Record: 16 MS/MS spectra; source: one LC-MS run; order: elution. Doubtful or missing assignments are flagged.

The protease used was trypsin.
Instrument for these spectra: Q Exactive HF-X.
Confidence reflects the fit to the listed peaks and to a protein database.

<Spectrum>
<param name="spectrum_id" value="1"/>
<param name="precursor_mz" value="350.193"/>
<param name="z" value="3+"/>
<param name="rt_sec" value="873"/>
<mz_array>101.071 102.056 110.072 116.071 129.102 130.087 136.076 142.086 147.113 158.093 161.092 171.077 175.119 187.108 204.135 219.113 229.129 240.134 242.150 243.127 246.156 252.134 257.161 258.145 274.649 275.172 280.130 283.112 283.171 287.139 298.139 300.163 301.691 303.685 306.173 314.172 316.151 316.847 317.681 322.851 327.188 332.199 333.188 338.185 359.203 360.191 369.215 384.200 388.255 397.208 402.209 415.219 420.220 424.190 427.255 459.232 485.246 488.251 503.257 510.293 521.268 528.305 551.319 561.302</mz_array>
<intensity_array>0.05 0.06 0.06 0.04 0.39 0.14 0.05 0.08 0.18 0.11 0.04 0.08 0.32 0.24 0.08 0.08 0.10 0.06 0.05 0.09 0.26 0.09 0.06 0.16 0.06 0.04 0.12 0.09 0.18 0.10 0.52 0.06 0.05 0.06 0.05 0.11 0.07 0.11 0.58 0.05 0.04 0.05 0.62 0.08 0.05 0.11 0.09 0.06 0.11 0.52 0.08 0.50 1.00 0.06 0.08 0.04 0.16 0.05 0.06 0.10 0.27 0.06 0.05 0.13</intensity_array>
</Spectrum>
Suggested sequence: EK[Carboxymethyl]VLTSSAR
Match probability: 70%
Assignments:
* 175.12 = y1
* 246.16 = y2
* 333.19 = y3
* 420.22 = y4
* 521.27 = y5
* 317.68 = y6^2+
* 316.15 = b2
* 415.22 = b3
* 528.31 = b4
* 402.21 = b7^2+
* 158.09 = y1-NH3
* 229.13 = y2-NH3
* 503.26 = y5-H2O
* 252.13 = y5-H2O^2+
* 298.14 = b2-H2O
* 397.21 = b3-H2O
* 510.29 = b4-H2O
* 306.17 = b5-H2O^2+
* 102.06 = a1

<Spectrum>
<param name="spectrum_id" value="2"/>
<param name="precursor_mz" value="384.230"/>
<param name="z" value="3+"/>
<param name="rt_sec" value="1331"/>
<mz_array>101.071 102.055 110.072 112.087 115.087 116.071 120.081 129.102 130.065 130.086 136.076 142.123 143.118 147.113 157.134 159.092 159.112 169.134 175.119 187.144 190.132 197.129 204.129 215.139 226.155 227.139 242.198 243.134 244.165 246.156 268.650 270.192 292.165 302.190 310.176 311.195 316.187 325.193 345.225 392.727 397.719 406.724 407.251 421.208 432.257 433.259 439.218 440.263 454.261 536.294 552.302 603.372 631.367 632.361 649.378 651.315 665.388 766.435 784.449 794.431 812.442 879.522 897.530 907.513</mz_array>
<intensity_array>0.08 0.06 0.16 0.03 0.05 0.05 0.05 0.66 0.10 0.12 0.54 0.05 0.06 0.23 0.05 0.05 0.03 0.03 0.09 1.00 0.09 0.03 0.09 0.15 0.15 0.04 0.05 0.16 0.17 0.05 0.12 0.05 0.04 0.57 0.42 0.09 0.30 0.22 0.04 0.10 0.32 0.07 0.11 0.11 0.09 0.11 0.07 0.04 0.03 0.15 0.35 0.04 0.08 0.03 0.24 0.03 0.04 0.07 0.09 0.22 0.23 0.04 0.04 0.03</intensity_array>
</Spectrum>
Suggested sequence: no peptide assigned

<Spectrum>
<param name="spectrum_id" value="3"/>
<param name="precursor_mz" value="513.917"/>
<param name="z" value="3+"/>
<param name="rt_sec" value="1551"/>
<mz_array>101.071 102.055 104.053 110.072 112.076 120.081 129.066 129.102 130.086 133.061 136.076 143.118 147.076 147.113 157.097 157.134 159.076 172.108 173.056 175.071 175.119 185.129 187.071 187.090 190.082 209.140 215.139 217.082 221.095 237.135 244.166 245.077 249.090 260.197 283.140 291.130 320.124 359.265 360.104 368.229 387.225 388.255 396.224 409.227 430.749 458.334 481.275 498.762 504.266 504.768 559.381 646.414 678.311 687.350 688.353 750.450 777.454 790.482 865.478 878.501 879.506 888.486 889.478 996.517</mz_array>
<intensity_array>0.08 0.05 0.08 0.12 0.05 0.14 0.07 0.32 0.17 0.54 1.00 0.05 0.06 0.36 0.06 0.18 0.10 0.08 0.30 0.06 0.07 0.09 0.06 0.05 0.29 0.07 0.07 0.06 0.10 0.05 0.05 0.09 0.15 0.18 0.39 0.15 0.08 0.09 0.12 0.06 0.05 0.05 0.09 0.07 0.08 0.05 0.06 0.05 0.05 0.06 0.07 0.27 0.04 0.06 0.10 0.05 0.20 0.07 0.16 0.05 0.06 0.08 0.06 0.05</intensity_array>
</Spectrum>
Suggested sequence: LADEDMN[Deamidated]SFKAAVK
Match probability: 90%
Assignments:
* 147.11 = y1
* 388.26 = y4
* 750.45 = y7
* 865.48 = y8
* 996.52 = y9
* 498.76 = y9^2+
* 678.31 = y12^2+
* 185.13 = b2
* 129.10 = y1-H2O
* 130.09 = y1-NH3
* 157.13 = a2
* 102.06 = imm(E)
* 104.05 = imm(M)
* 120.08 = imm(F)

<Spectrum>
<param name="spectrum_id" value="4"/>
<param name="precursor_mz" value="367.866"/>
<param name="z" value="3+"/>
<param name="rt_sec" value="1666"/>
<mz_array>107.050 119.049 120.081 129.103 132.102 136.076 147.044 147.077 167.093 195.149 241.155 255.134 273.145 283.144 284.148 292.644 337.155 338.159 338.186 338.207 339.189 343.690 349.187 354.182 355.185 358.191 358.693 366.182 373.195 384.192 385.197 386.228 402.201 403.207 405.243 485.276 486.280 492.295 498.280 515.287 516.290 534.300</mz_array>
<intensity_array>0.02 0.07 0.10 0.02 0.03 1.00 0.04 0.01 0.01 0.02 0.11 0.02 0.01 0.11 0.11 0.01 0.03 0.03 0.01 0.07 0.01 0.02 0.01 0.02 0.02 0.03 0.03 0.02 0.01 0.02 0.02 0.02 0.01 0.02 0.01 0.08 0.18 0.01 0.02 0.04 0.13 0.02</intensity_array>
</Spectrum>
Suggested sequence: SSGALH[Carbamidomethyl]FLGR
Match probability: 40%
Assignments:
* 492.30 = y4
* 343.69 = y5^2+
* 147.08 = a2
* 120.08 = imm(F)

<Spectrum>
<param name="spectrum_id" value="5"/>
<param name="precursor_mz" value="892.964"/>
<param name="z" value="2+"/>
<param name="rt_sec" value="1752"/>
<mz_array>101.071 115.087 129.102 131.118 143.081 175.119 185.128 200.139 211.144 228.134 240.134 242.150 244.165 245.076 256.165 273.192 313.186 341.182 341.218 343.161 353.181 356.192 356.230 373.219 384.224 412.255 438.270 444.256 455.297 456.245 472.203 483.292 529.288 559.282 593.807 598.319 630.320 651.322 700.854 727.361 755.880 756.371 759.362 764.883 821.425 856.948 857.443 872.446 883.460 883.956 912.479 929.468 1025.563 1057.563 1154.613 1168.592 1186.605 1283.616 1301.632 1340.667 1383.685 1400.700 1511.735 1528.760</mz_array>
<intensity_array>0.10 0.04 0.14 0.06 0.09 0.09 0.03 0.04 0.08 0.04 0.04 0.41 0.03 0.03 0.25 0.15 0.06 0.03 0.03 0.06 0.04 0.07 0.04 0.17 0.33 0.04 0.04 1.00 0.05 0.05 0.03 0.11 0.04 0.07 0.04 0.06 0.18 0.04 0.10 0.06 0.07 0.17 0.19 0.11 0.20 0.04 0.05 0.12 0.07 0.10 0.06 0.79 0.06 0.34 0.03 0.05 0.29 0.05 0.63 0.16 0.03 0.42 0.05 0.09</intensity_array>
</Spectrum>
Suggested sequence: AALQVDEKGLEADAPTR isolated at M+1
Match probability: 99%
Assignments:
* 175.12 = y1
* 373.22 = y3
* 444.26 = y4
* 559.28 = y5
* 630.32 = y6
* 759.36 = y7
* 872.45 = y8
* 929.47 = y9
* 1057.56 = y10
* 529.29 = y10^2+
* 1186.61 = y11
* 593.81 = y11^2+
* 1301.63 = y12
* 651.32 = y12^2+
* 1400.70 = y13
* 700.85 = y13^2+
* 1528.76 = y14
* 764.88 = y14^2+
* 821.43 = y15^2+
* 856.95 = y16^2+
* 143.08 = b2
* 256.17 = b3
* 384.22 = b4
* 483.29 = b5
* 598.32 = b6
* 727.36 = b7
* 912.48 = b9
* 1025.56 = b10
* 1154.61 = b11
* 1340.67 = b13
* 356.19 = y3-NH3
* 1168.59 = y11-H2O
* 1283.62 = y12-H2O
* 1383.69 = y13-NH3
* 1511.74 = y14-NH3
* 755.88 = y14-H2O^2+
* 756.37 = y14-NH3^2+
* 115.09 = a2
* 356.23 = a4
* 455.30 = a5
* 883.46 = parent-H2O^2+
* 883.96 = parent-NH3^2+
* 185.13 = AL internal
* 200.14 = QV-CO internal
* 228.13 = QV internal
* 242.15 = LQ internal
* 245.08 = DE internal
* 313.19 = ALQ internal
* 341.22 = LQV internal
* 343.16 = QVD internal
* 412.26 = ALQV internal
* 456.25 = LQVD internal
* 472.20 = QVDE internal
* 101.07 = imm(Q)
* 857.44 = y16^2+ M+1

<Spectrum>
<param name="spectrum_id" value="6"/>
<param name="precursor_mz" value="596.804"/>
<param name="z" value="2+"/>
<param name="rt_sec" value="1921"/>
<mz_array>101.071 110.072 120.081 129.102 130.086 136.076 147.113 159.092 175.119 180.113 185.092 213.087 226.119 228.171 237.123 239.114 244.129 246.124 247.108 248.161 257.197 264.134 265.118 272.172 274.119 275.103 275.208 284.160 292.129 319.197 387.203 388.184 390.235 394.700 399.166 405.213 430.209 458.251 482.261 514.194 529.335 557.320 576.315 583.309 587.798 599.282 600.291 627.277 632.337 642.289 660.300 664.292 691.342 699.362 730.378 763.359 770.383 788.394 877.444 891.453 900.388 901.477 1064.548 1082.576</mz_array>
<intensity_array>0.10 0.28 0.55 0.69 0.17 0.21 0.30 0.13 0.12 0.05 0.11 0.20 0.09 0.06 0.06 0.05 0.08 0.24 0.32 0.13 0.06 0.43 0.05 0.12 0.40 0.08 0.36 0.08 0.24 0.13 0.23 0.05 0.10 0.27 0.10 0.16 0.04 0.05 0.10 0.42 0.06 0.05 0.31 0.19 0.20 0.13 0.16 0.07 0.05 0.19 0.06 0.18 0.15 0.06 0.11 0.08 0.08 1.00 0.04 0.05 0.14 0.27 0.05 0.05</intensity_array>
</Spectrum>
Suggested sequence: QYLPDWDKK
Match probability: 99%
Assignments:
* 147.11 = y1
* 275.21 = y2
* 390.24 = y3
* 576.32 = y4
* 691.34 = y5
* 788.39 = y6
* 394.70 = y6^2+
* 901.48 = y7
* 1064.55 = y8
* 292.13 = b2
* 405.21 = b3
* 129.10 = y1-H2O
* 130.09 = y1-NH3
* 257.20 = y2-H2O
* 770.38 = y6-H2O
* 274.12 = b2-H2O
* 275.10 = b2-NH3
* 387.20 = b3-H2O
* 388.18 = b3-NH3
* 599.28 = b5-H2O
* 900.39 = b7-H2O
* 101.07 = a1
* 264.13 = a2
* 587.80 = parent-H2O^2+
* 185.09 = PD-CO internal
* 213.09 = PD internal
* 244.13 = DK internal
* 399.17 = PDW internal
* 430.21 = WDK internal
* 514.19 = PDWD internal
* 642.29 = PDWDK internal
* 136.08 = imm(Y)
* 159.09 = imm(W)

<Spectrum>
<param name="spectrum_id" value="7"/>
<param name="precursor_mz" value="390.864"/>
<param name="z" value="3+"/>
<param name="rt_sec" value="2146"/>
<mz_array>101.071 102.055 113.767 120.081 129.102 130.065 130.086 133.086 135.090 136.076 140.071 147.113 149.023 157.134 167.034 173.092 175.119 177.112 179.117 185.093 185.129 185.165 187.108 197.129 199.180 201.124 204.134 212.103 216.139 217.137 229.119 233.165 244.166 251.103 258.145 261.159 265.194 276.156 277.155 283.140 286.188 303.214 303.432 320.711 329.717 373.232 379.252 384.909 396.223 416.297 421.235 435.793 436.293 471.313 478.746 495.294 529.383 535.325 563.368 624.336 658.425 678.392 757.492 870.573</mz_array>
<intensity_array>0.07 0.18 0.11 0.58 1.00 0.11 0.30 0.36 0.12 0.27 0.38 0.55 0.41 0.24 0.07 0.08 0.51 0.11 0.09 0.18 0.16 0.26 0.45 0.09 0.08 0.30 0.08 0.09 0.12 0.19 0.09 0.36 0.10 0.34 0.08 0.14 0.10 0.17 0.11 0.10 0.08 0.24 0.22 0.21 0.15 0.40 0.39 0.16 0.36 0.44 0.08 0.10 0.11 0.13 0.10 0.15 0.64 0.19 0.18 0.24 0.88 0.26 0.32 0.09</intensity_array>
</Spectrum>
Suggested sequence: DVDYDFLKR
Match probability: 99%
Assignments:
* 175.12 = y1
* 303.21 = y2
* 416.30 = y3
* 563.37 = y4
* 678.39 = y5
* 421.24 = y6^2+
* 478.75 = y7^2+
* 286.19 = y2-NH3
* 187.11 = a2
* 120.08 = imm(F)
* 136.08 = imm(Y)

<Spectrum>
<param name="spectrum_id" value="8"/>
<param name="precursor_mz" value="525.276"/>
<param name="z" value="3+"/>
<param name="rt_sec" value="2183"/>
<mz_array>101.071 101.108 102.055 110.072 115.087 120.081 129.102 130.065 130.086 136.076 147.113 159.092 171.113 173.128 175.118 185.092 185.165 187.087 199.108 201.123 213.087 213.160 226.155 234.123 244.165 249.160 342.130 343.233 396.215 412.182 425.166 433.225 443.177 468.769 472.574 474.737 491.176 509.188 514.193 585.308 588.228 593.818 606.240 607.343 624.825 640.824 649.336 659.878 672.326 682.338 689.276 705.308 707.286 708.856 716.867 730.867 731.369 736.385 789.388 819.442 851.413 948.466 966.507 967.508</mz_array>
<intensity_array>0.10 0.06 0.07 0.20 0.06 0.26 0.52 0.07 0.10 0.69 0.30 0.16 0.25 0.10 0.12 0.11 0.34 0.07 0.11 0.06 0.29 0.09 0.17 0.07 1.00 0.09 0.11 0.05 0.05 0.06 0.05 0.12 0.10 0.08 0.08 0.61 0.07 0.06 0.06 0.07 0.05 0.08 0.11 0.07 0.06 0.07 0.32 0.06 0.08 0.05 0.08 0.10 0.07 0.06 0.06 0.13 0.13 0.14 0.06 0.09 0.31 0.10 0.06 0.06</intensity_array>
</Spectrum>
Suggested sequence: VIQEHFAQMAASLK isolated at M+1
Match probability: 65%
Assignments:
* 147.11 = y1
* 819.44 = y8
* 966.51 = y9
* 213.16 = b2
* 129.10 = y1-H2O
* 130.09 = y1-NH3
* 201.12 = y4-NH3^2+
* 731.37 = y7-NH3
* 672.33 = y12-NH3^2+
* 736.39 = b6-H2O
* 185.17 = a2
* 101.07 = imm(Q)
* 101.11 = imm(K)
* 102.06 = imm(E)
* 110.07 = imm(H)
* 120.08 = imm(F)
* 967.51 = y9 M+1

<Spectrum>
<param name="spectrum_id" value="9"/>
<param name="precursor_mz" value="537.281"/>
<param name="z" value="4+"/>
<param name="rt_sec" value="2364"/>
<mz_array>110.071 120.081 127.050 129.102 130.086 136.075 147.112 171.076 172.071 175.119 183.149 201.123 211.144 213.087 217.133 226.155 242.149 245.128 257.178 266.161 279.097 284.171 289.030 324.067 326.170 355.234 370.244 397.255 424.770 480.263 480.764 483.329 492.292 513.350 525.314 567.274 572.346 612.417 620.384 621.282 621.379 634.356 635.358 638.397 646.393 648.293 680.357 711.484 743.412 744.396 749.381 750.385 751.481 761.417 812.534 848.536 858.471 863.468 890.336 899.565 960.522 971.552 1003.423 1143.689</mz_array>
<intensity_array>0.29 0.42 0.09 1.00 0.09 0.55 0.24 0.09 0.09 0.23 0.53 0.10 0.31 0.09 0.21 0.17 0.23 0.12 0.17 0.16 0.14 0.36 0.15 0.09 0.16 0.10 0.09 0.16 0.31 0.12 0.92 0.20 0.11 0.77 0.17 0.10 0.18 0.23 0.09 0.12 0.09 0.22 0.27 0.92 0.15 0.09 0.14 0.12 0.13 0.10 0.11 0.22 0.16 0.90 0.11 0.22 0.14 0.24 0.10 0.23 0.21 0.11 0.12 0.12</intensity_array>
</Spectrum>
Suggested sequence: TC[Cysteinyl]PKPDELPFSTVVPLKR
Match probability: 90%
Assignments:
* 175.12 = y1
* 513.35 = y4
* 257.18 = y4^2+
* 612.42 = y5
* 711.48 = y6
* 812.53 = y7
* 899.57 = y8
* 1143.69 = y10
* 572.35 = y10^2+
* 324.07 = b2
* 890.34 = b7
* 1003.42 = b8
* 120.08 = imm(F)

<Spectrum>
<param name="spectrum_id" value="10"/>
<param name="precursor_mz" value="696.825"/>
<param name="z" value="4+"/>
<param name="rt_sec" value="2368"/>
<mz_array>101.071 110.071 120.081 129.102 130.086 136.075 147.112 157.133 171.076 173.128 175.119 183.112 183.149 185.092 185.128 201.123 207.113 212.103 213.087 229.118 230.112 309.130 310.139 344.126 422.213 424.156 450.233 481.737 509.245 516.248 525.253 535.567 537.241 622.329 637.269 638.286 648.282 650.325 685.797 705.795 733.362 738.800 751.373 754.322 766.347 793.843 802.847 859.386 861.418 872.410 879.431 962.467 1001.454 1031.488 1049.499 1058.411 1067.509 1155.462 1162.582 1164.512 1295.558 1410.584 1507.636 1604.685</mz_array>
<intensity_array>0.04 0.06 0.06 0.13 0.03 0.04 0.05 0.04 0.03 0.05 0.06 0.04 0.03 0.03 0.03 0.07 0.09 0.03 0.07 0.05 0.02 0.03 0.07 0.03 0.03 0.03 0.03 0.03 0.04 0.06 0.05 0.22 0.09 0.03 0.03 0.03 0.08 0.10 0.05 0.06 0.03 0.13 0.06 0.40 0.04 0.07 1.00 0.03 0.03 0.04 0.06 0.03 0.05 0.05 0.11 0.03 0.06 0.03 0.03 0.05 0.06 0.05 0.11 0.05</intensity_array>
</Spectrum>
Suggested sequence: no reliable match

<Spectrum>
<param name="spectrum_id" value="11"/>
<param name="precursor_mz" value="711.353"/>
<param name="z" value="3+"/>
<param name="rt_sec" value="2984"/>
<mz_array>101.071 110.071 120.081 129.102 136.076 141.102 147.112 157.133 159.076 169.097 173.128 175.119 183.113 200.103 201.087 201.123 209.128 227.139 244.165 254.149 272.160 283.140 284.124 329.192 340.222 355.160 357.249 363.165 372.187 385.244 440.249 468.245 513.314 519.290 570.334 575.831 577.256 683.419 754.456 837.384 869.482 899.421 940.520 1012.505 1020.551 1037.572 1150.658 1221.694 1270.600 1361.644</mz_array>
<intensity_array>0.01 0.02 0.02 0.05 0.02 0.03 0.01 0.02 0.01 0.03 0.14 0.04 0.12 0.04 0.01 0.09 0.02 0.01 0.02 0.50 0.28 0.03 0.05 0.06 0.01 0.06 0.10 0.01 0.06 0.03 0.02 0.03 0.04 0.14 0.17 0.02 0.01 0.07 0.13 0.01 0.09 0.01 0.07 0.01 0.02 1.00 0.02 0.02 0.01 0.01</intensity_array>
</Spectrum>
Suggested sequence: GAPGPDGNNGAQGPPGLQGVQGGK isolated at M+2
Match probability: 55%
Assignments:
* 147.11 = y1
* 940.52 = y10
* 1037.57 = y11
* 519.29 = y11^2+
* 283.14 = b4
* 129.10 = y1-H2O
* 372.19 = y4-NH3
* 1020.55 = y11-NH3
* 101.07 = a2

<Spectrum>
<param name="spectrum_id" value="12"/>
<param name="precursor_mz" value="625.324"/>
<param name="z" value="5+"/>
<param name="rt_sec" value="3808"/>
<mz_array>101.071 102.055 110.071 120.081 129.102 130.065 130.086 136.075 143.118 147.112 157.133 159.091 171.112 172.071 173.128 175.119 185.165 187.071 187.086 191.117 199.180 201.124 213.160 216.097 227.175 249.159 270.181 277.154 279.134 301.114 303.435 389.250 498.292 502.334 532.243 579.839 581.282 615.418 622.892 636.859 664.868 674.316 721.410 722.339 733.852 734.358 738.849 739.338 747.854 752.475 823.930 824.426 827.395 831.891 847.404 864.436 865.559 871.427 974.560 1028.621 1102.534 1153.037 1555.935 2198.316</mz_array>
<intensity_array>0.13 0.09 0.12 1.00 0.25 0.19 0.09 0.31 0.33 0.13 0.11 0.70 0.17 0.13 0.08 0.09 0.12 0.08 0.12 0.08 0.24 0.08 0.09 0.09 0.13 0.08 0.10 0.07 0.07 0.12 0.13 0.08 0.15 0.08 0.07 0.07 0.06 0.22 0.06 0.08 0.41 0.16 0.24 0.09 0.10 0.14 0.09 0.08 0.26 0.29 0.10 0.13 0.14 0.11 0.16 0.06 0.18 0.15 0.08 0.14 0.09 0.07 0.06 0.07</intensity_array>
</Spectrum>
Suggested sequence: RGFGSLNDKGEGEFWLGNEYLHLLTLR isolated at M+1
Match probability: 99%
Assignments:
* 175.12 = y1
* 389.25 = y3
* 502.33 = y4
* 615.42 = y5
* 752.48 = y6
* 865.56 = y7
* 1028.62 = y8
* 664.87 = y11^2+
* 721.41 = y12^2+
* 847.40 = b8
* 581.28 = b11^2+
* 674.32 = b13^2+
* 747.85 = b14^2+
* 738.85 = b14-H2O^2+
* 739.34 = b14-NH3^2+
* 831.89 = b15-H2O^2+
* 143.12 = LG-CO internal
* 171.11 = LG internal
* 172.07 = GN internal
* 173.13 = SL-CO internal
* 187.07 = GE internal
* 199.18 = LL-CO internal
* 201.12 = SL internal
* 227.18 = LL internal
* 249.16 = YL-CO internal
* 277.15 = YL internal
* 301.11 = GNE internal
* 102.06 = imm(E)
* 110.07 = imm(H)
* 120.08 = imm(F)
* 136.08 = imm(Y)
* 159.09 = imm(W)

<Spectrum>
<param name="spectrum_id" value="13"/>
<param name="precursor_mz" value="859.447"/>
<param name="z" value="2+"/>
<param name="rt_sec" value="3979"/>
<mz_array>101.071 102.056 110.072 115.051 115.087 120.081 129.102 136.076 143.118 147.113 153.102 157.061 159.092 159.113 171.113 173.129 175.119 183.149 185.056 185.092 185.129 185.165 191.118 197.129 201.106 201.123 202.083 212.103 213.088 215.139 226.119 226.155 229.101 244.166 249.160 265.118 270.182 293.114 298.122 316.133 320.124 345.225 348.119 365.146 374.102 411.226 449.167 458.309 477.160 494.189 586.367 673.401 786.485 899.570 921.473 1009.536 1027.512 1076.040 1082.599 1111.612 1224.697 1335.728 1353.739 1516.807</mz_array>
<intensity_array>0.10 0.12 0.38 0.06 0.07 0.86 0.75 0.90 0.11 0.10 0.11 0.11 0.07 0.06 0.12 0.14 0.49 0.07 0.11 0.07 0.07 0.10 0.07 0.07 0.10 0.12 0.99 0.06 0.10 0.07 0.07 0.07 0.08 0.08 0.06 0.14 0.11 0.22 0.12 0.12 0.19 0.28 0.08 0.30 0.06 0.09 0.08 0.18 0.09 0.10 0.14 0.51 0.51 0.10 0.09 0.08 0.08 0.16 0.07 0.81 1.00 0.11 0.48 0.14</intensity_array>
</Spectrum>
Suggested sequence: SNYELN[Ammonia-loss]DILSQLGIR
Match probability: 75%
Assignments:
* 175.12 = y1
* 345.23 = y3
* 458.31 = y4
* 586.37 = y5
* 673.40 = y6
* 786.49 = y7
* 899.57 = y8
* 1111.61 = y10
* 1224.70 = y11
* 1353.74 = y12
* 1516.81 = y13
* 202.08 = b2
* 365.15 = b3
* 494.19 = b4
* 1335.73 = y12-H2O
* 185.06 = b2-NH3
* 348.12 = b3-NH3
* 477.16 = b4-NH3
* 143.12 = LG-CO internal
* 171.11 = LG internal
* 173.13 = LS-CO internal
* 201.12 = LS internal
* 265.12 = YE-CO internal
* 293.11 = YE internal
* 101.07 = imm(Q)
* 102.06 = imm(E)
* 136.08 = imm(Y)

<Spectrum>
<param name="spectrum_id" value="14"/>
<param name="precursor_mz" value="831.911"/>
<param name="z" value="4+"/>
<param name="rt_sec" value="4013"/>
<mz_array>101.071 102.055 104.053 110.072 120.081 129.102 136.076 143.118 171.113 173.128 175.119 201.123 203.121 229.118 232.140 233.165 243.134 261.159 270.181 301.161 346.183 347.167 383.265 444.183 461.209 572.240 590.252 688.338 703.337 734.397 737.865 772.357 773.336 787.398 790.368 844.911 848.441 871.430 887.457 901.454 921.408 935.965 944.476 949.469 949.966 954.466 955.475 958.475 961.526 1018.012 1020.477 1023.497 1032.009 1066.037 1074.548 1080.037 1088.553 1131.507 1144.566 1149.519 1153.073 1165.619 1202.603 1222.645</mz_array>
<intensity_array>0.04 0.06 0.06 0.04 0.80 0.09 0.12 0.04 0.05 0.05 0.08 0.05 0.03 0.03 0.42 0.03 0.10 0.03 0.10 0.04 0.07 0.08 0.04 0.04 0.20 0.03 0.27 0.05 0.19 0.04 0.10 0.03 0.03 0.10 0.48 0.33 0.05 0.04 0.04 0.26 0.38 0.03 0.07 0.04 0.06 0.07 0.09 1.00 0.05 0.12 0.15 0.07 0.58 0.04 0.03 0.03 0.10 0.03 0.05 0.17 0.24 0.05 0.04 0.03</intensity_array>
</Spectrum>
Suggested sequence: GRFPLYNLGFGHDVDLNFLEVMSLENN[Deamidated]GR
Match probability: 98%
Assignments:
* 175.12 = y1
* 232.14 = y2
* 347.17 = y3
* 461.21 = y4
* 590.25 = y5
* 703.34 = y6
* 790.37 = y7
* 921.41 = y8
* 1020.48 = y9
* 1149.52 = y10
* 734.40 = b6
* 848.44 = b7
* 961.53 = b8
* 1165.62 = b10
* 1222.65 = b11
* 737.87 = b13^2+
* 787.40 = b14^2+
* 844.91 = b15^2+
* 901.45 = b16^2+
* 958.48 = b17^2+
* 1032.01 = b18^2+
* 688.34 = b18^3+
* 1088.55 = b19^2+
* 1153.07 = b20^2+
* 1202.60 = b21^2+
* 955.48 = b25^3+
* 444.18 = y4-NH3
* 572.24 = y5-H2O
* 772.36 = y7-H2O
* 773.34 = y7-NH3
* 1131.51 = y10-H2O
* 949.47 = b17-H2O^2+
* 949.97 = b17-NH3^2+
* 1023.50 = b18-NH3^2+
* 1080.04 = b19-NH3^2+
* 1144.57 = b20-NH3^2+
* 143.12 = LG-CO internal
* 171.11 = LG internal
* 173.13 = SL-CO internal
* 201.12 = SL internal
* 229.12 = DL internal
* 233.17 = FL-CO internal
* 243.13 = LE internal
* 261.16 = FL internal
* 102.06 = imm(E)
* 104.05 = imm(M)
* 110.07 = imm(H)
* 120.08 = imm(F)
* 136.08 = imm(Y)

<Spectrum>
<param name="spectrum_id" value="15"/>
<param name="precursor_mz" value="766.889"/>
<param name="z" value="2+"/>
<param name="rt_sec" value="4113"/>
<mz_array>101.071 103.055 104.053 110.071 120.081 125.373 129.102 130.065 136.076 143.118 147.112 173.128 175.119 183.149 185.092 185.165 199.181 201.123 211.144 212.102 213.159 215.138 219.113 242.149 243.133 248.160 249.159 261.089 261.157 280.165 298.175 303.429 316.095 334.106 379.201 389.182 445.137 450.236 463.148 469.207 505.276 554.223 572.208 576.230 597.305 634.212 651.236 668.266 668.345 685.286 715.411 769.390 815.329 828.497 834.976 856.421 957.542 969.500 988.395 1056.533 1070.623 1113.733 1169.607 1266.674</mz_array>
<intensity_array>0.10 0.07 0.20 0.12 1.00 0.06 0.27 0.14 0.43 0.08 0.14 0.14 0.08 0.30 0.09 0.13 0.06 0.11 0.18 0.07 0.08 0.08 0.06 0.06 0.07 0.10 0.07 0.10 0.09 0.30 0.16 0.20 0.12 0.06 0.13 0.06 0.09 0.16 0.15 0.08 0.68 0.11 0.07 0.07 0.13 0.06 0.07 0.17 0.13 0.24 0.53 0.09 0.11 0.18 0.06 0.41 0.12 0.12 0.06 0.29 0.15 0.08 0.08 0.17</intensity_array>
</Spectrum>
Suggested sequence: N[Deamidated]SMEIEIPLPFGGK
Match probability: 98%
Assignments:
* 147.11 = y1
* 261.16 = y3
* 505.28 = y5
* 715.41 = y7
* 828.50 = y8
* 957.54 = y9
* 1070.62 = y10
* 334.11 = b3
* 463.15 = b4
* 576.23 = b5
* 129.10 = y1-H2O
* 316.10 = b3-H2O
* 445.14 = b4-H2O
* 104.05 = imm(M)
* 120.08 = imm(F)

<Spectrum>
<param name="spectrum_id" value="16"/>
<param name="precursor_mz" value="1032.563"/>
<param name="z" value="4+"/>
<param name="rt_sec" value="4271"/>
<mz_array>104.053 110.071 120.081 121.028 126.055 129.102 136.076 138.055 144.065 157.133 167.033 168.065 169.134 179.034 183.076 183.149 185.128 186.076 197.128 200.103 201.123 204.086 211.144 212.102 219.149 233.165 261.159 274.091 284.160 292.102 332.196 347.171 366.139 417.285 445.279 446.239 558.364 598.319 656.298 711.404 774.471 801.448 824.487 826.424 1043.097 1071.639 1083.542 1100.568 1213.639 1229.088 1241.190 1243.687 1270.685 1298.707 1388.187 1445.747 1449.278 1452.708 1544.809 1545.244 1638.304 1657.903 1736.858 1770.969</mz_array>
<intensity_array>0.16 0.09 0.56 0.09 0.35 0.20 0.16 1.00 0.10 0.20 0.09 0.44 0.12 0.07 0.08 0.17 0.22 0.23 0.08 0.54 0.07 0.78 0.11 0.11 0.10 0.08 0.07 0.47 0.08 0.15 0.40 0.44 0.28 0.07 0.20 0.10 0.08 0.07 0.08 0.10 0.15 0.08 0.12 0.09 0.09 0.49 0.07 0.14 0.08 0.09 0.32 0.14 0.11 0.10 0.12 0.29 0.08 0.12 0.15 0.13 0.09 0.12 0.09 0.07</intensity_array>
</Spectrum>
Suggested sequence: AIFILNEANNLGM[Oxidation]LDPNSVSLIILVSDGDPTVGELKLSK isolated at M+1
Match probability: 90%
Assignments:
* 774.47 = y7
* 1071.64 = y10
* 1243.69 = y12
* 1445.75 = y14
* 1544.81 = y15
* 1657.90 = y16
* 1770.97 = y17
* 1241.19 = y24^2+
* 1298.71 = y25^2+
* 185.13 = b2
* 332.20 = b3
* 445.28 = b4
* 558.36 = b5
* 801.45 = b7
* 1100.57 = b10
* 1270.69 = b12
* 129.10 = y1-H2O
* 1083.54 = b10-NH3
* 157.13 = a2
* 417.29 = a4
* 598.32 = PNSVSL internal
* 104.05 = imm(M)
* 120.08 = imm(F)